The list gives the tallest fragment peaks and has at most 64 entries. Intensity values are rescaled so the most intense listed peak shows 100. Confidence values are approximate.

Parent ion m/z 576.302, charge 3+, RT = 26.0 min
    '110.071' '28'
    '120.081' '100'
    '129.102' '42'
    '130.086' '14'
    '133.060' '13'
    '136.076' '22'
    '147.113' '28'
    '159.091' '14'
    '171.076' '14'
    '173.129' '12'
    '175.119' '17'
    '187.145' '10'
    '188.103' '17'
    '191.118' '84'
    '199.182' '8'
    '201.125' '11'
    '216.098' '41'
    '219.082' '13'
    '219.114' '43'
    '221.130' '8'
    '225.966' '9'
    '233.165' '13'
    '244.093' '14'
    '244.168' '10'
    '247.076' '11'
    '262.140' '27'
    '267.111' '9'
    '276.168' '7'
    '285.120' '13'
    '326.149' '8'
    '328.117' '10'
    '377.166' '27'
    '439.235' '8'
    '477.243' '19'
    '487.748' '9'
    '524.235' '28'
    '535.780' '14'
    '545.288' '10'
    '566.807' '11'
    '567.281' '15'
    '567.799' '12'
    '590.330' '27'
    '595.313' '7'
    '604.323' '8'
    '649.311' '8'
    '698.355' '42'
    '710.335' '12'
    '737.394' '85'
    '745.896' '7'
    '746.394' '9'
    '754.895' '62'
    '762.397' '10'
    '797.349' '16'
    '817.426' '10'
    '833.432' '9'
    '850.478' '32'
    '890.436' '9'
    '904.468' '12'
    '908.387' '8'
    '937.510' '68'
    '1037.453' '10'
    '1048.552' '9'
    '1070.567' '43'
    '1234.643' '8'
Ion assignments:
| m/z | ion |
|---|---|
| 147.113 | y1 +K |
| 1070.567 | y9 |
| 535.780 | y9++ |
| 604.323 | y10++ +H |
| 698.355 | y12++ +ST |
| 754.895 | y13++ +L |
| 219.114 | b2 +AF |
| 129.102 | y1-H2O |
| 130.086 | y1-NH3 |
| 595.313 | y10-H2O++ |
| 745.896 | y13-H2O++ |
| 746.394 | y13-NH3++ |
| 487.748 | b9-H2O++ |
| 191.118 | a2 |
| 326.149 | int(STH) |
| 110.071 | Imm-H |
| 120.081 | Imm-F |
Assignment: AFLSTHPHTEALFQK
Estimated probability: 90%
Molecular formula: C80H119N21O22
Theoretical neutral mass: 1725.8839 Da
Intensity explained: 41%
Bonds covered: 5 of 14
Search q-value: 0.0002
Measured neutral mass: 1725.884 Da
Likely interfering peptide: NTSIFINTSR [z=2] - y1 175.119, b2 216.098, y4 477.243, y5 590.330, y6 737.394, y7 850.478, y8 937.510

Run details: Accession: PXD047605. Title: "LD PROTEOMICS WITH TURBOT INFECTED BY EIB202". Source species: Scophthalmus maximus. Conditions of this sample: material: liver lipid droplets; time: 48 hours post-injection; treatment: PBS injection (control). Proteins were proteolysed with trypsin. Acquired on Q Exactive HF with HCD.